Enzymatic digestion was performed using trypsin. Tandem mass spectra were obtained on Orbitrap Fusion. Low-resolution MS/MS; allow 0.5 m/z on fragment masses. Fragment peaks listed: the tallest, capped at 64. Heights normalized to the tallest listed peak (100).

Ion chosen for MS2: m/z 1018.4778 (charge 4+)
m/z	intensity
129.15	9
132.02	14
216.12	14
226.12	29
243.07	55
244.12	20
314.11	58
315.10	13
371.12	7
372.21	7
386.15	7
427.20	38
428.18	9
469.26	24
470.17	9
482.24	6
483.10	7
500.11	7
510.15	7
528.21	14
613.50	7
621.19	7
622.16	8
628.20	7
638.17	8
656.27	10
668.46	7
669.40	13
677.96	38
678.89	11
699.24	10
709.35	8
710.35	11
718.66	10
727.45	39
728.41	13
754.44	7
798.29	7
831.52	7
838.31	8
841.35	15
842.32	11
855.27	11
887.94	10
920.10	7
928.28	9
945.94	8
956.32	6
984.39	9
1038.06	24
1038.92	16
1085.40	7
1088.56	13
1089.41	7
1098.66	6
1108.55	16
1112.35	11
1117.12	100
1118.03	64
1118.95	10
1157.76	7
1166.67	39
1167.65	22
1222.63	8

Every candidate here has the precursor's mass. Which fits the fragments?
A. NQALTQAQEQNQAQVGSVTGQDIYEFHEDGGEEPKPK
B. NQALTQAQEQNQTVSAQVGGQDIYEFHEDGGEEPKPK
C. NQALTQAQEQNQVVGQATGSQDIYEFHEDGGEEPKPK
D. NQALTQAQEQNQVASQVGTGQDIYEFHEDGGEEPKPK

Choose D, NQALTQAQEQNQVASQVGTGQDIYEFHEDGGEEPKPK.

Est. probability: 0.99
Annotated peaks: {"129.15": "y1-H2O", "226.12": "y2-H2O or b2-NH3", "243.07": "b2", "244.12": "y2", "314.11": "b3", "372.21": "y3", "427.20": "b4", "428.18": "b4 13C", "469.26": "y4", "470.17": "y4 13C", "510.15": "b5-H2O", "528.21": "b5", "656.27": "b6", "677.96": "b12++", "710.35": "b7-NH3 or y6-NH3", "727.45": "y6", "728.41": "y6 13C", "831.52": "y14++", "838.31": "b8-NH3", "841.35": "y8", "855.27": "b8", "887.94": "y15++", "984.39": "b9", "1038.06": "y18++", "1085.40": "y10", "1088.56": "y19++", "1112.35": "b10", "1117.12": "y20++", "1166.67": "y21++", "1222.63": "y11"}